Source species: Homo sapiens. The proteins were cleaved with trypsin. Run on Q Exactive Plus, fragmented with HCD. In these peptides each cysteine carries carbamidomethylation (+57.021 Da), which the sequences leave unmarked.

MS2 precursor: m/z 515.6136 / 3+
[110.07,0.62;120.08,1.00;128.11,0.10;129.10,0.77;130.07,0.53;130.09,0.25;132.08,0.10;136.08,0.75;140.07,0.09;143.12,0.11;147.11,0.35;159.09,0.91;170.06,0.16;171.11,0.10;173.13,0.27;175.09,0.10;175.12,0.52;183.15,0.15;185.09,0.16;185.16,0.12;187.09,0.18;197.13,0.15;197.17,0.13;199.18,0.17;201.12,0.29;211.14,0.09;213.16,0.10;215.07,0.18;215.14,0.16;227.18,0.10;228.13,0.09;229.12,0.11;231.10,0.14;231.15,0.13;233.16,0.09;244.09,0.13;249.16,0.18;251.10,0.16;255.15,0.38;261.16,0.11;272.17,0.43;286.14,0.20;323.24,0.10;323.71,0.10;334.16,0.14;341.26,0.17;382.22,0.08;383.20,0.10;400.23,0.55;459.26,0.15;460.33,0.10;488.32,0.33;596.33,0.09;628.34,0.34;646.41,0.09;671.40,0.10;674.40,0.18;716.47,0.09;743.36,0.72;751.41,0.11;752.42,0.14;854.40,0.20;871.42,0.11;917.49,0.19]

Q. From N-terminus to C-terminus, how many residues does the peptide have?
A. 12 amino acid residues.

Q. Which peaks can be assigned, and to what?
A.
m/z 175.12: y1 +R
m/z 272.17: y2 +P
m/z 400.23: y3 +Q
m/z 628.34: y5 +LD
m/z 743.36: y6 +D
m/z 871.42: y7 +Q
m/z 341.26: b3 +KVL
m/z 488.32: b4 +F
m/z 674.40: b5 +W
m/z 917.49: b7 +QD
m/z 255.15: y2-NH3
m/z 382.22: y3-H2O
m/z 383.20: y3-NH3
m/z 854.40: y7-NH3
m/z 211.14: b2-NH3
m/z 323.24: b3-H2O
m/z 460.33: a4
m/z 646.41: a5
m/z 185.16: internal VL-CO
m/z 201.12: internal DL-CO
m/z 213.16: internal VL
m/z 229.12: internal DL
m/z 233.16: internal LF-CO
m/z 244.09: internal QD
m/z 261.16: internal LF
m/z 334.16: internal FW
m/z 120.08: imm(F)
m/z 159.09: imm(W)

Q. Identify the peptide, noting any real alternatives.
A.
- KVLFWQDLDQPR 0.99